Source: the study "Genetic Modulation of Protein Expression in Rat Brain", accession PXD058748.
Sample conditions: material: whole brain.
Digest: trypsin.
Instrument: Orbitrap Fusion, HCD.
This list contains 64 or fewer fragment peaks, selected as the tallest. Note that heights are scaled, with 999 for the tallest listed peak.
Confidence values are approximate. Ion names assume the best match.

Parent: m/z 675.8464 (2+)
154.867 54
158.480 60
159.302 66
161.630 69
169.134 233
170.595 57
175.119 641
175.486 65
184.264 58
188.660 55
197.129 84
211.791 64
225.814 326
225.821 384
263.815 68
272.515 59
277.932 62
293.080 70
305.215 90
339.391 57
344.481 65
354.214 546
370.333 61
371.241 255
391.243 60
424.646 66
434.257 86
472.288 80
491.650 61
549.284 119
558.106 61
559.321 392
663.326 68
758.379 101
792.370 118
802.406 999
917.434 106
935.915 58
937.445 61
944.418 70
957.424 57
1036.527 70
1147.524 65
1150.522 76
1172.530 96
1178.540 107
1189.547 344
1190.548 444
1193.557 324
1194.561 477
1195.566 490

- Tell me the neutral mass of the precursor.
  A neutral mass of 1349.678 Da follows from (m/z − 1.00728) × 2.

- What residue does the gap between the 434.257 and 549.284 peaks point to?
  The residue matching the gap of 115.027 is aspartate (D), residue mass 115.027.

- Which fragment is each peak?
  175.119 = y1 +R, 371.241 = y3 +PV, 472.288 = y4 +T, 559.321 = y5 +S, 802.406 = y8 +GGE, 917.434 = y9 +D, 434.257 = b1 +[TMTpro]-E, 549.284 = b2 +D, 663.326 = b4 +GG, 792.370 = b5 +E, 354.214 = y3-NH3, 305.215 = intact tag

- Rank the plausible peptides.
  [TMTpro]-EDGGESTPVR - 0.99

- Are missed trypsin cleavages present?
  It has none.

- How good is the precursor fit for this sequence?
  Using the theoretical m/z of 675.8447, one obtains an error of +2.6 ppm.